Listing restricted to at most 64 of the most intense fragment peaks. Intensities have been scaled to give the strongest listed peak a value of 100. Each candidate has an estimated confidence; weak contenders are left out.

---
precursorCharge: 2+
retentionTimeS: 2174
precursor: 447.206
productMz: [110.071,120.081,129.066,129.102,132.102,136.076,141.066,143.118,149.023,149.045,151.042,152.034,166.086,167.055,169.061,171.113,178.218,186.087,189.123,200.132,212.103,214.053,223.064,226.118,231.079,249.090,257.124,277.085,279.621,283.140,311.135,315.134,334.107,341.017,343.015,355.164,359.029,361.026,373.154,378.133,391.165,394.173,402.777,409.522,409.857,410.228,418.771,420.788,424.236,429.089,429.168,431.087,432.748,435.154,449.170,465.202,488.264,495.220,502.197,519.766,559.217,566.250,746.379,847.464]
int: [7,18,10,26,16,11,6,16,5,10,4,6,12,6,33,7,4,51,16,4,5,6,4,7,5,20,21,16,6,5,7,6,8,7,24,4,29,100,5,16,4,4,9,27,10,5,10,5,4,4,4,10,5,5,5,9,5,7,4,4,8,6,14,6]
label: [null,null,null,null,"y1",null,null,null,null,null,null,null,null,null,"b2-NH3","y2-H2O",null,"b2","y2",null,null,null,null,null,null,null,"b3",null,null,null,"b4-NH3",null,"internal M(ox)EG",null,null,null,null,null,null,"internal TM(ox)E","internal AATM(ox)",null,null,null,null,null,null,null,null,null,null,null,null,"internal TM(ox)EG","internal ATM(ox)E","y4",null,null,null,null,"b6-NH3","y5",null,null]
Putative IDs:
  GQAATM(ox)EGI 99%
Monoisotopic mass: 892.3960 Da
Matched intensity: 28%
Cleavages seen: 6 of 8
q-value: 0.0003
Protein match: Non-POU domain-containing octamer-binding protein (NONO, Q15233)
Protein's organism: Homo sapiens
Measured neutral mass: 892.397 Da
Order not shown by the fragments: G1-Q2, M6-E7

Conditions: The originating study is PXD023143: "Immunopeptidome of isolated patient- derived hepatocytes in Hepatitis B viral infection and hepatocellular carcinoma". Taxon: Homo sapiens. The sample: extract: HLA-I bound peptides (immunoprecipitation). Peptides analyzed as is, no protease digest. MS instrument: Orbitrap Fusion Lumos | fragmentation: HCD.